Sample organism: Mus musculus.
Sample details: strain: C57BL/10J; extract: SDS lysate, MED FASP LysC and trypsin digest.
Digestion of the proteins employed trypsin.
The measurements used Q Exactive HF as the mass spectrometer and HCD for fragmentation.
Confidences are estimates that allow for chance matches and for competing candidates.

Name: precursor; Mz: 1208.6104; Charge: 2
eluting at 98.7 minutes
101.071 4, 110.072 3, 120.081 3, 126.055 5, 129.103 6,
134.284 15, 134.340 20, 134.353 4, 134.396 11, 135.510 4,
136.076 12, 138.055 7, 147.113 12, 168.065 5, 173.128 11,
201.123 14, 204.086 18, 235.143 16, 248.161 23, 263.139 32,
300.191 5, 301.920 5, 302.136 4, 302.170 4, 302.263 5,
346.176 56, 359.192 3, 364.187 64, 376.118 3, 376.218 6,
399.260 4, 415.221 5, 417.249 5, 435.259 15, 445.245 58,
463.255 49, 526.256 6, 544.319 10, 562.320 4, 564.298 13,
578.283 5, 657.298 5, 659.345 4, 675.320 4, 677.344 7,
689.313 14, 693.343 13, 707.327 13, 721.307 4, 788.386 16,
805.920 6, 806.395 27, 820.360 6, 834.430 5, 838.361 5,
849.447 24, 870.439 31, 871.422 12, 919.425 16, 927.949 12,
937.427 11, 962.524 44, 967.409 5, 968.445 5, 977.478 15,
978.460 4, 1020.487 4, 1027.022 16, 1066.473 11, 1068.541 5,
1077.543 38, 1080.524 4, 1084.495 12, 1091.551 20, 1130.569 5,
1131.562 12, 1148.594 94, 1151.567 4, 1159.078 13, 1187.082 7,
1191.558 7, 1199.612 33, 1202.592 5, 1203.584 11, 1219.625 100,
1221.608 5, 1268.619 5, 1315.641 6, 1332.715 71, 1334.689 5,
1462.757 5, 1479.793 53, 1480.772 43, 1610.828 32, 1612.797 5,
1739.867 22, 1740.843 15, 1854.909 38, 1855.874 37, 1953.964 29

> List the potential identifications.
VYTVVDEMFLAGEIRETSQTK
Match probability: 0.99

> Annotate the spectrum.
1219.625 → y11
1148.594 → y10
1332.715 → y12
364.187 → b3
445.245 → b4-H2O
346.176 → b3-H2O
1479.793 → y13
463.255 → b4
962.524 → y8
1854.909 → y16
1077.543 → y19++
1199.612 → precursor-H2O++
1610.828 → y14
263.139 → b2
870.439 → y15++
1953.964 → b17
806.395 → b7
849.447 → y7
248.161 → y2
1739.867 → y15
1091.551 → y9
235.143 → a2
1027.022 → y18++
919.425 → b8-H2O
788.386 → b7-H2O
977.478 → b17++
435.259 → a4
201.123 → internal-TV
693.343 → y6
1159.078 → y20++
564.298 → y5
927.949 → y16++
1084.495 → b9
147.113 → y1
136.076 → imm. Y
1131.562 → y10-NH3
173.128 → internal-TV-CO
937.427 → b8
1066.473 → b9-H2O
544.319 → b5-H2O
677.344 → b6
805.920 → y14++
376.218 → y3
129.103 → y1-H2O
1268.619 → b11
1130.569 → y10-H2O
1202.592 → y11-NH3
1068.541 → y19-H2O++
415.221 → internal-TVVD
1462.757 → y13-NH3
300.191 → internal-TVV
675.320 → y6-H2O
101.071 → imm. Q
659.345 → b6-H2O
562.320 → b5
359.192 → y3-NH3
376.118 → internal-DEM
120.081 → imm. F

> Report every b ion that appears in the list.
b2, b3, b4, b5, b6, b7, b8, b9, b11 and b17.

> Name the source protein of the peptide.
AP-2 complex subunit sigma (Ap2s1, P62743), residues 110 to 130.

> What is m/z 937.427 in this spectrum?
m/z 937.427: b8, the first 8 residues (VYTVVDEM), charge 1+.

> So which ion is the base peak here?
For m/z 1219.625, the assignment is y11: the last 11 residues (AGEIRETSQTK), charge 1+.